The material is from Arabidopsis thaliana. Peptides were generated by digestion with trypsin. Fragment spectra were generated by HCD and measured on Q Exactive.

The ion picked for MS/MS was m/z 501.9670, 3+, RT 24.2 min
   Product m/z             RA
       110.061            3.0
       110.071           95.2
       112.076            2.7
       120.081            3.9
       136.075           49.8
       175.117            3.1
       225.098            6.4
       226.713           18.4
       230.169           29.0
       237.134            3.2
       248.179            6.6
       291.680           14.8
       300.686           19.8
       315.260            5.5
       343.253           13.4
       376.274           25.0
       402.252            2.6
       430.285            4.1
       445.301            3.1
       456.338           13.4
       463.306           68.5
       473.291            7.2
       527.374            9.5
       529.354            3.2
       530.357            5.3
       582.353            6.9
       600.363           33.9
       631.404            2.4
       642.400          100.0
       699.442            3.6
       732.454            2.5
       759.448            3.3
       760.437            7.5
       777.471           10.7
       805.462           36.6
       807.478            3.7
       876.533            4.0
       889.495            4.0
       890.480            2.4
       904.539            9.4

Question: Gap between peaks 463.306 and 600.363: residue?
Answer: The gap is 137.057, which matches histidine (H), residue mass 137.059.

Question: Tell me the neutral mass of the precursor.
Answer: Multiplying (m/z − 1.00728) by 3 gives a neutral mass of 1502.879 Da.

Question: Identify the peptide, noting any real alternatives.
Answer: (tmt)-LLADYVHSK(tmt)
How sure: 99%

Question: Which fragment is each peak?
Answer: b(4) (642.40), imm(H) (110.07), y(2) (463.31), imm(Y) (136.08), b(5) (805.46), y(3) (600.36), cleaved tag (230.17), y(1) (376.27), y(3)^2+ (300.69), y(3)-H2O^2+ (291.68), b(1) (343.25), b(2) (456.34), a(5) (777.47), b(3) (527.37), b(6) (904.54), y(3)-H2O (582.35), int(HS) (225.10), a(1) (315.26), a(6) (876.53), int(VH) (237.13), y(2)-H2O (445.30)

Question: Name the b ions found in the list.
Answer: b1, b2, b3, b4, b5 and b6.